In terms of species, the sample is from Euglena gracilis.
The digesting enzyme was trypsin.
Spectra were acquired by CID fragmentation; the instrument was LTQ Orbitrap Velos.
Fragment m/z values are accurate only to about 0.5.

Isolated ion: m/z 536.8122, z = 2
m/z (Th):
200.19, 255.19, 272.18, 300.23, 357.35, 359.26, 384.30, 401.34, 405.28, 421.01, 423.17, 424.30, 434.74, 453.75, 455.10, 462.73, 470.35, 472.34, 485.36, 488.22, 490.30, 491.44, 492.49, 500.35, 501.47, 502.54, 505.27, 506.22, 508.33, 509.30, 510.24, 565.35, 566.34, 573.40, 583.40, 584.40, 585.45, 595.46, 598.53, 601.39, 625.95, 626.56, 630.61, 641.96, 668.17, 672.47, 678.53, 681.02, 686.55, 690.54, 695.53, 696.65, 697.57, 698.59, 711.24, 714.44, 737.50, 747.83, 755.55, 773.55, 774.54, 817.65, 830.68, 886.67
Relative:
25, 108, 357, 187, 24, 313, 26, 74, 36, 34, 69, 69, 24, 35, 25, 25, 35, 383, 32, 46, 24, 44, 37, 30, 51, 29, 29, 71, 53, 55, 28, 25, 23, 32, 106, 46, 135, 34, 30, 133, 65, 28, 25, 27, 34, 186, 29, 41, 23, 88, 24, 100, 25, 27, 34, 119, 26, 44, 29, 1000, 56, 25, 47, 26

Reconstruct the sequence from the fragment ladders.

With a charge of 2+, the precursor at m/z 536.8122 amounts to 1071.610 Da as a neutral molecule.

y series read C-terminus first; origin at water plus a proton (19.018):
y ion 359.26: +340.24 = an open gap
y ion 472.34: +113.08 = L/I
y ion 585.45: +113.11 = L/I
y ion 672.47: +87.02 = S
y ion 773.55: +101.08 = T
y ion 886.67: +113.12 = L/I
Last y ion to whole peptide (MH+): 185.95 = W

The b ions, taken from the N-terminus, build up from a proton (1.007):
b2 300.23: +299.22 = maybe L/I + W; order not shown
b3 401.34: +101.11 = T
b4 488.22: +86.88 = S
b5 601.39: +113.17 = L/I
b6 714.44: +113.05 = L/I
From the final b ion to the whole peptide (MH+ minus water): 340.17 = an open gap

Combined: WLTSLL(340.24 Da). These steps give only the mass of each gap. L = Leu or Ile.

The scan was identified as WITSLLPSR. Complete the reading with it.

340.24 Da is PSR, whose residues add up to 340.186.
The peptide's calculated mass is 1071.608 Da.

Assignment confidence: 99%
Marked peaks: 272.18 a2 | 300.23 b2 | 359.26 y3 | 401.34 b3 | 470.35 b4-H2O | 472.34 y4 | 488.22 b4 | 573.40 a5 | 583.40 b5-H2O | 584.40 b5-H2O M+1 | 585.45 y5 | 601.39 b5 | 672.47 y6 | 714.44 b6 | 755.55 y7-H2O | 773.55 y7 | 774.54 y7 M+1 | 886.67 y8